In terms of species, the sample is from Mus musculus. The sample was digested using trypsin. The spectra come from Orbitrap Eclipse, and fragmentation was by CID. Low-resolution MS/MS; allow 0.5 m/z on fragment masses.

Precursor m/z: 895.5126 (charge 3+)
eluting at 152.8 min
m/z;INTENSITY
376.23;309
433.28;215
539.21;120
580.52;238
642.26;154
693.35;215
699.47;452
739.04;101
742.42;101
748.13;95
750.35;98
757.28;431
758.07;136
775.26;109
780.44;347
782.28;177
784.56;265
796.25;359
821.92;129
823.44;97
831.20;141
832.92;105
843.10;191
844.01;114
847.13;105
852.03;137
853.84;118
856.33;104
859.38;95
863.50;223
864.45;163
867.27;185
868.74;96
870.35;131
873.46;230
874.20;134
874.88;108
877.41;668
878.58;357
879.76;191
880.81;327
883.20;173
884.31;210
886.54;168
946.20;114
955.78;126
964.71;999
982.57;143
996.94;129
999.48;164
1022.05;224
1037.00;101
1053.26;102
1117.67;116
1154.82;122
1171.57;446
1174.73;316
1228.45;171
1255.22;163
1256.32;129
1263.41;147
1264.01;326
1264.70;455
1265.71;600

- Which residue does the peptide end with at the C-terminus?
  K, that is, lysine.

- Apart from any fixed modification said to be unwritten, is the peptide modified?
  Yes, the peptide is modified: a TMT 6/10/11-plex tag on the N-terminus and a TMT 6/10/11-plex tag on K20.

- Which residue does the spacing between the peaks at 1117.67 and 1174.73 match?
  A gap of 57.06 fits glycine (G), residue mass 57.02.

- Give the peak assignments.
    376.23 y(1) +K(tmt)
  433.28 y(2) +G
  580.52 y(3) +F
  693.35 y(4) +L
  1117.67 y(8)
  1174.73 y(9) +G
  964.71 y(15)++
  1022.05 y(16)++ +D
  1171.57 y(19)++ +GLE
  642.26 b(4)
  757.28 b(5) +D
  870.35 b(6) +L
  999.48 b(7) +E
  699.47 b(10)++ +RIE
  784.56 b(12)++ +IG
  832.92 b(13)++ +P
  946.20 b(15)++ +EP
  1053.26 b(17)++ +TL
  873.46 y(6)-H2O

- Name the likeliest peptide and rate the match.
  (tmt)-LGLEDLERIEIGPEPTLFGK(tmt)
Estimated probability: 0.99

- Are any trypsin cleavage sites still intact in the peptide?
  1 skipped, after R8.